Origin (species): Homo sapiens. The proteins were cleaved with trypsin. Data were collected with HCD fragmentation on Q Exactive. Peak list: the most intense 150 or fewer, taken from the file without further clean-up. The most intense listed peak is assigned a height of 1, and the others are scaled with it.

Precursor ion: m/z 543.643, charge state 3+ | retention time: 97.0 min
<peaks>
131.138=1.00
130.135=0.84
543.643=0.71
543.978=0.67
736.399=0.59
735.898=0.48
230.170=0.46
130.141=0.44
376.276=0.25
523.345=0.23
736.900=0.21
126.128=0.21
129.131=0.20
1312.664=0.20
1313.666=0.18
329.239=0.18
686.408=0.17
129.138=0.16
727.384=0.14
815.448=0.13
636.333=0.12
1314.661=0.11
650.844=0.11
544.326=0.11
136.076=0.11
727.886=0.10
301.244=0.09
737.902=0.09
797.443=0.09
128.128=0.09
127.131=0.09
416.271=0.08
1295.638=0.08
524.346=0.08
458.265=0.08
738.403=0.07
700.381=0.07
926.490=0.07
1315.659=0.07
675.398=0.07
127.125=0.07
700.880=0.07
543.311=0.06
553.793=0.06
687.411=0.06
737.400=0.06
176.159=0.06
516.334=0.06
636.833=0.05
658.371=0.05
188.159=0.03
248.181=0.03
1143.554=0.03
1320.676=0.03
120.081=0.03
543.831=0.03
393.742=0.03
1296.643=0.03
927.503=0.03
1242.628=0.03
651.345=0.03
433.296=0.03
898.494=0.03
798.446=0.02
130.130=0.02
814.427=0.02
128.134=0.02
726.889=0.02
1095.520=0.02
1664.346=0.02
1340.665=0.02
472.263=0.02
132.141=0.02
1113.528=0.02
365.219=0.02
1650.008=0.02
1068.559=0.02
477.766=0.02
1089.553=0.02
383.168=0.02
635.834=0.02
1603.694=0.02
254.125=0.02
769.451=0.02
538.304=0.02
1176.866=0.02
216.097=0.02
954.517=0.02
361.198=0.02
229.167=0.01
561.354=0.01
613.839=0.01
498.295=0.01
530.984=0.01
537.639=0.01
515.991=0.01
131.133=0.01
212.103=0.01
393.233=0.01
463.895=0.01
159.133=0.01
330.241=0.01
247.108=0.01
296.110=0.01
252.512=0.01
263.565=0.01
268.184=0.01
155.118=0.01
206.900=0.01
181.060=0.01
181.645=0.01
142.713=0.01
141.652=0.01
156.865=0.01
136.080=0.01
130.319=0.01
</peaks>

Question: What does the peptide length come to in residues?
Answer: Residue count: 9.

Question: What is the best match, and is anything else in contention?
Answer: (tmt)-VSQNREYFK(tmt) (secure)

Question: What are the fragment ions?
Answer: 120.081 (imm(F)) | 126.128 (tag reporter) | 127.125 (tag reporter) | 127.131 (tag reporter) | 128.128 (tag reporter) | 128.134 (tag reporter) | 129.131 (tag reporter) | 129.138 (tag reporter) | 130.130 (tag reporter) | 130.135 (tag reporter) | 130.141 (tag reporter) | 131.133 (tag reporter) | 131.138 (tag reporter) | 132.141 (tag reporter isotope) | 136.076 (imm(Y)) | 230.170 (whole tag) | 301.244 (a1) | 329.239 (b1) | 330.241 (b1 isotope) | 376.276 (y1) | 416.271 (b2) | 472.263 (b6++) | 477.766 (y5-NH3++) | 516.334 (a3) | 523.345 (y2) | 524.346 (y2 isotope) | 537.639 (p-H2O+++) | 543.643 (p+++) | 543.978 (p+++ isotope) | 553.793 (b7++) | 650.844 (y8++) | 651.345 (y8++ isotope) | 658.371 (b4) | 686.408 (y3) | 687.411 (y3 isotope) | 797.443 (b5-NH3) | 798.446 (b5-NH3 isotope) | 815.448 (y4) | 926.490 (b6-NH3) | 954.517 (y5-NH3) | 1068.559 (y6-NH3) | 1089.553 (b7-NH3)

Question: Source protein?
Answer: Neutrophil gelatinase-associated lipocalin (LCN2, P80188), residues 146 to 154.

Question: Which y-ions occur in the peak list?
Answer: y1, y2, y3, y4 and y8.